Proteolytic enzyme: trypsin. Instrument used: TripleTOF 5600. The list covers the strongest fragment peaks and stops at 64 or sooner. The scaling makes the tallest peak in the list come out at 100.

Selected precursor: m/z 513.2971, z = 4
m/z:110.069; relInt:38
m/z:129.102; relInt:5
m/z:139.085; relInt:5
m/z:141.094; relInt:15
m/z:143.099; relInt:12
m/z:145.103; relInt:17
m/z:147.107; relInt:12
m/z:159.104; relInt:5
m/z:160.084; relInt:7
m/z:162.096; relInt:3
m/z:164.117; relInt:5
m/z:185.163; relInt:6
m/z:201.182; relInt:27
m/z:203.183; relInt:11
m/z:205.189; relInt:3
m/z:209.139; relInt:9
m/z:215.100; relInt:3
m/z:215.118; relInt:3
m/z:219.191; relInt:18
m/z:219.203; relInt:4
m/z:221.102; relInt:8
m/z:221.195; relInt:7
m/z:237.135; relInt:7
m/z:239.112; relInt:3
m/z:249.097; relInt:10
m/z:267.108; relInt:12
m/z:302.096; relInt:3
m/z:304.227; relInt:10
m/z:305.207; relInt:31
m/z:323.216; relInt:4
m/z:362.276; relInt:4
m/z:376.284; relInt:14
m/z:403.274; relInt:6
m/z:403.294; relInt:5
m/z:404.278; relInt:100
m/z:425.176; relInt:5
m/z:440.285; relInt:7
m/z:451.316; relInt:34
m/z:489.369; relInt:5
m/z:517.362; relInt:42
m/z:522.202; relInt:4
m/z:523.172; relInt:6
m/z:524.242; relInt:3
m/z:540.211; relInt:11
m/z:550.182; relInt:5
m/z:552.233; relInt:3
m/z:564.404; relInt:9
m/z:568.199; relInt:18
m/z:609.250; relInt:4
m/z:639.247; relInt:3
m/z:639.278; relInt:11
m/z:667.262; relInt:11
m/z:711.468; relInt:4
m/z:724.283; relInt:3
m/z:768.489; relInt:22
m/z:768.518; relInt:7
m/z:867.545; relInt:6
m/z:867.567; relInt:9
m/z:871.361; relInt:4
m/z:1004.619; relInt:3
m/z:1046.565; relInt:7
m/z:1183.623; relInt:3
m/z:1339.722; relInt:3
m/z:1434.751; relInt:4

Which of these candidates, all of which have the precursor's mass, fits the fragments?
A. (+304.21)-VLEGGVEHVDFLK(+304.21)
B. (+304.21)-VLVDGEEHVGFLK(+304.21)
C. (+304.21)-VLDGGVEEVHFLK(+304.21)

Option B. How many b and y ions match? 6 for A, 12 for B and 6 for C.

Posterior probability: 0.99
Ions assigned: 404.278 (b1), 517.362 (b2), 110.069 (H immonium), 451.316 (y1), 768.489 (y4), 376.284 (a1), 267.108 (internal-EH), 249.097 (internal-EH-H2O), 867.567 (y5), 209.139 (internal-HV-CO), 564.404 (y2), 1046.565 (b7), 237.135 (internal-HV), 489.369 (a2), 1434.751 (y10), 711.468 (y3), 302.096 (internal-DGE), 1004.619 (y6), 1183.623 (b8), 239.112 (internal-EH-CO), 1339.722 (b10)